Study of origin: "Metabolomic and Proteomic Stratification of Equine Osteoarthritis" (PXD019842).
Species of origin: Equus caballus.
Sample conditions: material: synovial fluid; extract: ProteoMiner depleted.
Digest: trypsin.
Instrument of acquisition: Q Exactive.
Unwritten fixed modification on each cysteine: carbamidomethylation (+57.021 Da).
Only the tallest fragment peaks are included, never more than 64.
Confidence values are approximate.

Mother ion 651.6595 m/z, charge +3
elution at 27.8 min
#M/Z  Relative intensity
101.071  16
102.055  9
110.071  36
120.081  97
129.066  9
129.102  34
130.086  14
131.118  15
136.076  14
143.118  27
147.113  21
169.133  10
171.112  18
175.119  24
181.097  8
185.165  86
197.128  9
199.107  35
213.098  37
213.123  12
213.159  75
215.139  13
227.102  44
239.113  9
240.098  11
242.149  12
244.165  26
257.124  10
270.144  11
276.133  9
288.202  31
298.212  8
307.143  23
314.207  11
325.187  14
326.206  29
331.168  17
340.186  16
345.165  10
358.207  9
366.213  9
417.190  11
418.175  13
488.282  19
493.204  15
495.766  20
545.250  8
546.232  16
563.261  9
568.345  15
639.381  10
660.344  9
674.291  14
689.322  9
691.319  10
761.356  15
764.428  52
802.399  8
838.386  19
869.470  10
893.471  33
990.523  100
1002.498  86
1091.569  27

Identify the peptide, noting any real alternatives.
LQFRDVAGDIFQQQCK
Confidence in the match: 0.99

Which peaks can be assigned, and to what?
120.08 (immonium F), 1002.50 (b(9)), 129.10 (y(1)-H2O), 307.14 (y(2)), 147.11 (y(1)), 838.39 (y(6)), 546.23 (y(4)-NH3), 101.07 (immonium Q), 130.09 (y(1)-NH3), 674.29 (y(5)-NH3), 418.18 (y(3)-NH3), 242.15 (b(2)), 417.19 (y(3)-H2O), 691.32 (y(5)), 660.34 (b(5)), 563.26 (y(4)), 545.25 (y(4)-H2O)
Another precursor seems to contribute: VLTPELYAELR [z=2] - 175.12 (y(1)), 213.16 (b(2)), 288.20 (y(2)), 314.21 (b(3)), 488.28 (y(4)), 764.43 (y(6)), 893.47 (y(7)), 990.52 (y(8)), 1091.57 (y(9))